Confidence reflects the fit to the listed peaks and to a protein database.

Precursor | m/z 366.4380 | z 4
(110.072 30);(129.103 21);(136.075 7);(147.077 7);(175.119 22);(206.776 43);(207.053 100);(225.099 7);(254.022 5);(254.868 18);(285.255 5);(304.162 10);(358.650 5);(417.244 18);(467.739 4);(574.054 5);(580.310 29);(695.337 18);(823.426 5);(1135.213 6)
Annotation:
m/z 175.119: y(1) +R
m/z 304.162: y(2) +E
m/z 417.244: y(3) +L
m/z 580.310: y(4) +Y
m/z 695.337: y(5) +D
m/z 823.426: y(6) +K
m/z 467.739: y(7)-NH3²⁺
m/z 110.072: imm H
m/z 136.075: imm Y
Candidate: VSSHTQKDYLER
How sure: almost certain, 99%
Formula: C62H99N19O22; Theoretical neutral mass: 1461.7212 Da; Mass error: +1.2 ppm; Share of listed intensity explained: 39%; Precursor neutral mass: 1461.723 Da

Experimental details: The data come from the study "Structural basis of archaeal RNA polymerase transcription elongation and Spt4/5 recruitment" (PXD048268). Source species: Pyrococcus furiosus. Structure-function study of archaeal RNA polymerase and Spt4/5 in Pyrococcus furiosus. Affinity purification-mass spectrometry compared His-tagged RNA polymerase (rpoD-tagged strain) pulldowns with a His-tag-only control strain to identify interacting proteins, four replicates each. His-tag pulldown on MagneHis beads from lysed cells, acetone precipitation, SDS-PAGE with 23 gel slices, in-gel trypsin digestion, C18 nanoLC, Q Exactive HF DDA Top30; Mascot-merged results per lane. Conditions of this sample: strain: HisOnly; material: His-tag affinity eluate from cell lysate; genotype: plasmid expressing 6xHis-tag only; treatment: pulldown bait: His-tag only (control); time: 12 hours growth; medium: half-strength SME with yeast extract, peptone, pyruvate; setting: 95 °C, anaerobic. The protease used was trypsin. MS instrument: Q Exactive HF.